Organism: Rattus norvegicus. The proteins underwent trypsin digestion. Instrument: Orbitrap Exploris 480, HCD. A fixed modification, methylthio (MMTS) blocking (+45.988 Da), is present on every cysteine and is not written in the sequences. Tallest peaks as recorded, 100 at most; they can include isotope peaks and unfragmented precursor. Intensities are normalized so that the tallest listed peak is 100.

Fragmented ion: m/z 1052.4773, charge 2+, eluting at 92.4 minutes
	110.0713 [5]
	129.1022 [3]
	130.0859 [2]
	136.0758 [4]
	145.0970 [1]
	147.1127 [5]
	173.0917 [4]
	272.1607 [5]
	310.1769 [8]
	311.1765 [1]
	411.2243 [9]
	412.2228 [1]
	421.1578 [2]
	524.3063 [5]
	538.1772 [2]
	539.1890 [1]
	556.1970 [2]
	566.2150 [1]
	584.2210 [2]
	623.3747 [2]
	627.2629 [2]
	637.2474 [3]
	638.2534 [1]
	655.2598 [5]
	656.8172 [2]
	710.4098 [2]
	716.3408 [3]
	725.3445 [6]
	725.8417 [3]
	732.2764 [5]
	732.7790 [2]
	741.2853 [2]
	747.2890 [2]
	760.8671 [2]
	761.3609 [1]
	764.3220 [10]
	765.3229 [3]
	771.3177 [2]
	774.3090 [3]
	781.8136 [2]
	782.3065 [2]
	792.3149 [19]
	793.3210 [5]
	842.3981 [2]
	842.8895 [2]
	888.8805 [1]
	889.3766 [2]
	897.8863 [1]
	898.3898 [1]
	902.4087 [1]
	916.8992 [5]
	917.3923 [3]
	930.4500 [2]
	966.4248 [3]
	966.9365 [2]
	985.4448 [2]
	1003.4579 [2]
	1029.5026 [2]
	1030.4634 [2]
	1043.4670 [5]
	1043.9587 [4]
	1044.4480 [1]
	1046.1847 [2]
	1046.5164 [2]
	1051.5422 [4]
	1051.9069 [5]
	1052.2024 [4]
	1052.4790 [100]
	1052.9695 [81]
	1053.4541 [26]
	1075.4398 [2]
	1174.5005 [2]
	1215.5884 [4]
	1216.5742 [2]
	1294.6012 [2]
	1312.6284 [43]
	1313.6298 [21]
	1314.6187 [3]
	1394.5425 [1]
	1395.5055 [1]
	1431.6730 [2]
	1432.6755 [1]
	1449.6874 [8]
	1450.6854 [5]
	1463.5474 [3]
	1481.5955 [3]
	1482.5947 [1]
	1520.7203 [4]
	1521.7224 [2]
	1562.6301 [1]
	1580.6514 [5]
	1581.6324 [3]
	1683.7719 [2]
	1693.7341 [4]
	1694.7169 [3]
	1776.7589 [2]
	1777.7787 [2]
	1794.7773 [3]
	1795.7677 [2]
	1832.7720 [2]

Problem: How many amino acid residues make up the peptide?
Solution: 19 residues.

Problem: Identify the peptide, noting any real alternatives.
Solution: TAVCYAHPGEVCASVLTYK
Assignment confidence: 99%

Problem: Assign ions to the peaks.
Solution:
y1	147.1127
y2	310.1769
y3	411.2243
y4	524.3063
y5	623.3747
y6	710.4098
y8	930.4500
y9	1029.5026
y11	1215.5884
y12	1312.6284
y12^2+	656.8172
y13	1449.6874
y13^2+	725.3445
y14	1520.7203
y14^2+	760.8671
y15	1683.7719
y15^2+	842.3981
y16	1832.7720
y16^2+	916.8992
y17^2+	966.4248
b2	173.0917
b3	272.1607
b4	421.1578
b5	584.2210
b6	655.2598
b7	792.3149
b8	889.3766
b10	1075.4398
b11	1174.5005
b13	1394.5425
b14	1481.5955
b14^2+	741.2853
b15	1580.6514
b16	1693.7341
b17	1794.7773
b17^2+	897.8863
y1-H2O	129.1022
y1-NH3	130.0859
y12-H2O	1294.6012
y13-H2O	1431.6730
y13-H2O^2+	716.3408
b5-H2O	566.2150
b6-H2O	637.2474
b7-H2O	774.3090
b14-H2O	1463.5474
b14-H2O^2+	732.2764
b15-H2O	1562.6301
b15-H2O^2+	781.8136
b17-H2O	1776.7589
b17-H2O^2+	888.8805
a2	145.0970
a6	627.2629
a7	764.3220
precursor-H2O^2+	1043.4670
precursor^2+	1052.4790
H immonium	110.0713
Y immonium	136.0758
b6-H2O M+1	638.2534
y13^2+ M+1	725.8417
b14-H2O^2+ M+1	732.7790
a7 M+1	765.3229
b7 M+1	793.3210
b17^2+ M+1	898.3898
y12 M+1	1313.6298
y13-H2O M+1	1432.6755
y13 M+1	1450.6854
b14 M+1	1482.5947
y14 M+1	1521.7224
b17 M+1	1795.7677

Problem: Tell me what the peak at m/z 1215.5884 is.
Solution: The ion y11 gives the peak at m/z 1215.5884; it corresponds to the last 11 residues (GEVCASVLTYK), charge 1+.

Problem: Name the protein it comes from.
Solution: Urinary protein 4 (LOC100360095, D3ZIF6), residues 40 to 58.

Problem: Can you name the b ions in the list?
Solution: b2, b3, b4, b5, b6, b7, b8, b10, b11, b13, b14, b15, b16 and b17.

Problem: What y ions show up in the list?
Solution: y1, y2, y3, y4, y5, y6, y8, y9, y11, y12, y13, y14, y15, y16 and y17.